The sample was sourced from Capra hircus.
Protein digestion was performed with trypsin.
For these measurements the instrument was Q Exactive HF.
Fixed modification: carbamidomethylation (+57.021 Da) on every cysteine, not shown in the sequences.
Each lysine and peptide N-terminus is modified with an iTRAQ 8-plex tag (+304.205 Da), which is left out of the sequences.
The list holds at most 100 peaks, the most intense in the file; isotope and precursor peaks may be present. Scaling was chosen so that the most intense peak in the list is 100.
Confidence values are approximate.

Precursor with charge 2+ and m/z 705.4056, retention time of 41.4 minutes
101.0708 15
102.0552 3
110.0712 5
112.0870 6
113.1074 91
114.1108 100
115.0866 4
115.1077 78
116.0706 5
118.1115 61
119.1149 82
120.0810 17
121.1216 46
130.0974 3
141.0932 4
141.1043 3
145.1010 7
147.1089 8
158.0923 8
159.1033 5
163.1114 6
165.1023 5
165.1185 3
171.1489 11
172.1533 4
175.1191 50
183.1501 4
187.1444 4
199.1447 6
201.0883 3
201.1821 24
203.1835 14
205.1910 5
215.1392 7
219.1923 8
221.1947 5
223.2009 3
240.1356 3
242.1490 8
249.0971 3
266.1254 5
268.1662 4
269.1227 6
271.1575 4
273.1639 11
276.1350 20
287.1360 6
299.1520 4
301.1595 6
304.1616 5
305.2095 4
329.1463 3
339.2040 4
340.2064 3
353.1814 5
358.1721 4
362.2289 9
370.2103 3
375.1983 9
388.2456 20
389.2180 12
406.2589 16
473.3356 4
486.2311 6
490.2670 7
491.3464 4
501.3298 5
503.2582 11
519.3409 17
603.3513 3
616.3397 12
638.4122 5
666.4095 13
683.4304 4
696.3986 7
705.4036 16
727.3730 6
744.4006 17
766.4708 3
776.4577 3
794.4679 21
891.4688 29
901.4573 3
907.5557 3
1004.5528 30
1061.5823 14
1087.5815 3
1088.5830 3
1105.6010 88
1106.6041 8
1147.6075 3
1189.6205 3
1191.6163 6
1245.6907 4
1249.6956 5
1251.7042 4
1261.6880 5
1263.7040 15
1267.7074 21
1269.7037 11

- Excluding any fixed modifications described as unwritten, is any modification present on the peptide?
  None to report.

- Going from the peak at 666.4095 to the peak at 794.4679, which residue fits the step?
  The residue matching the gap of 128.0584 is glutamine (Q), residue mass 128.0586.

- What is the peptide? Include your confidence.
  TLFQIQAER [99%]

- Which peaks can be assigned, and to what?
  Q immonium at 101.0708 | E immonium at 102.0552 | R-NH3 immonium at 112.0870 | tag reporter at 113.1074 | tag reporter at 114.1108 | tag reporter at 115.1077 | tag reporter at 118.1115 | tag reporter at 119.1149 | tag reporter at 121.1216 | y1-NH3+ at 158.0923 | y1+ at 175.1191 | y2-NH3+ at 287.1360 | y2+ at 304.1616 | internal QAE at 329.1463 | y3-NH3+ at 358.1721 | internal QIQ at 370.2103 | y3+ at 375.1983 | internal LFQ at 389.2180 | b1+ at 406.2589 | y4-NH3+ at 486.2311 | a2+ at 491.3464 | b2-H2O+ at 501.3298 | y4+ at 503.2582 | b2+ at 519.3409 | y5+ at 616.3397 | a3+ at 638.4122 | b3+ at 666.4095 | parent-H2O++ at 696.3986 | parent++ at 705.4036 | y6-NH3+ at 727.3730 | y6+ at 744.4006 | a4+ at 766.4708 | b4-H2O+ at 776.4577 | b4+ at 794.4679 | y7+ at 891.4688 | b5+ at 907.5557 | y8+ at 1004.5528

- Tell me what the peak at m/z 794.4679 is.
  At m/z 794.4679: b4+, corresponding to the first 4 residues (TLFQ), charge 1+.

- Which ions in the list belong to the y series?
  y1, y2, y3, y4, y5, y6, y7 and y8.